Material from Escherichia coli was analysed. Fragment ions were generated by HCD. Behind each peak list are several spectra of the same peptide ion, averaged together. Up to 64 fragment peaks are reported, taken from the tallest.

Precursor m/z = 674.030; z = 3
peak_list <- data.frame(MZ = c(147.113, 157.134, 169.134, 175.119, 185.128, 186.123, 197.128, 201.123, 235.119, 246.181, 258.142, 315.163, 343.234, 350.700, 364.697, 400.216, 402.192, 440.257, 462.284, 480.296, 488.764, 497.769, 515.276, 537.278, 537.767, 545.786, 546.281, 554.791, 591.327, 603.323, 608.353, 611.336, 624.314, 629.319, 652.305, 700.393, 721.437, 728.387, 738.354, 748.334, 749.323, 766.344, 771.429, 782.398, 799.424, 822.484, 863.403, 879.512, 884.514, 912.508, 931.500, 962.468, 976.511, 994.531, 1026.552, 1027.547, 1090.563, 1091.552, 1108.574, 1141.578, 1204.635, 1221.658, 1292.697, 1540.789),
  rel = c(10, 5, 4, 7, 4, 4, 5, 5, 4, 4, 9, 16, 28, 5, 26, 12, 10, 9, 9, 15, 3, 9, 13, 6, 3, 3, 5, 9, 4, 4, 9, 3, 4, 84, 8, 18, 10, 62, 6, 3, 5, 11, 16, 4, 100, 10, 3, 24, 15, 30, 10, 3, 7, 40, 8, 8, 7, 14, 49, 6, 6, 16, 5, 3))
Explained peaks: 147.113 y1 | 157.134 int AL-CO | 169.134 int PV-CO | 185.128 int AL | 197.128 int PV | 235.119 int HP | 246.181 y2 | 258.142 b4++ | 315.163 b5++ | 343.234 y3 | 364.697 b6++ | 400.216 b7++ | 402.192 b3 | 440.257 y8++ | 462.284 y4-H2O | 480.296 y4 | 488.764 y9-H2O++ | 497.769 y9++ | 515.276 b4 | 545.786 y10-H2O++ | 546.281 y10-NH3++ | 554.791 y10++ | 591.327 y5-NH3 | 608.353 y5 | 611.336 y11++ | 629.319 b5 | 700.393 a6 | 721.437 y6 | 728.387 b6 | 771.429 a7 | 782.398 b7-NH3 | 799.424 b7 | 822.484 y7 | 879.512 y8 | 884.514 a8 | 912.508 b8 | 994.531 y9 | 1026.552 b9 | 1027.547 b9 isotope | 1090.563 y10-H2O | 1091.552 y10-NH3 | 1108.574 y10 | 1141.578 b10 | 1204.635 y11-NH3 | 1221.658 y11 | 1292.697 y12 | 1540.789 b14
First choice: RNMINVALNN[+0.9840]GTLQHPVK
Conf.: 99%
Elemental formula: C86H146N28O26S | Calculated mass: 2019.0684 Da | Cleavages seen: 15 of 17 | Protein match: Small ribosomal subunit protein uS5 (rpsE, P0A7W1) | Order not fixed by the main ion series: R1-M3